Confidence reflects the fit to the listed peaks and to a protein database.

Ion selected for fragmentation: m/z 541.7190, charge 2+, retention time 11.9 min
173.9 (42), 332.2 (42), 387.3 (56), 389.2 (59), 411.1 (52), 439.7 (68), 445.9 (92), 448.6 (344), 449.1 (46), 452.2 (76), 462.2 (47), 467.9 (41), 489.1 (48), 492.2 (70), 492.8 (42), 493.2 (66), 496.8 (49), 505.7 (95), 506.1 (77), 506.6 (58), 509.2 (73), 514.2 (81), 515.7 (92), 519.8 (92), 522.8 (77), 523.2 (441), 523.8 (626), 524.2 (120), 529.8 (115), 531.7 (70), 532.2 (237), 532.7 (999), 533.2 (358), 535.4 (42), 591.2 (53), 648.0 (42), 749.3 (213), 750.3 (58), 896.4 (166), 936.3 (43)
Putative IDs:
- GEM(+15.99)TGEEGEK, probability 99%
PTMs: oxidation on M3; Elemental formula: C41H67N11O21S; Theoretical neutral mass: 1081.4234 Da; Precursor error: +0.1 ppm; From protein: Sodium/potassium/calcium exchanger 1 (Slc24a1, Q91WD8); Protein positions: 720-729; Species: Mus musculus; Residues whose order the peaks leave open: G1-E2, T4-G5, E7-E9
Labelled peaks:
ion	m/z
y(8)++	448.6
y(4)	462.2
b(5)	492.2
p-H2O++	532.7
y(5)	591.2
y(7)	749.3
y(8)	896.4
b(9)	936.3

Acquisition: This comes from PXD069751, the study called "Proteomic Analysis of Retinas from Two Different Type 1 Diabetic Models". Material from Mus musculus was analysed. The sample: material: retina. Proteolytic enzyme: trypsin. The spectra come from Orbitrap Eclipse, and fragmentation was by CID. Fragment tolerance: 0.5 m/z.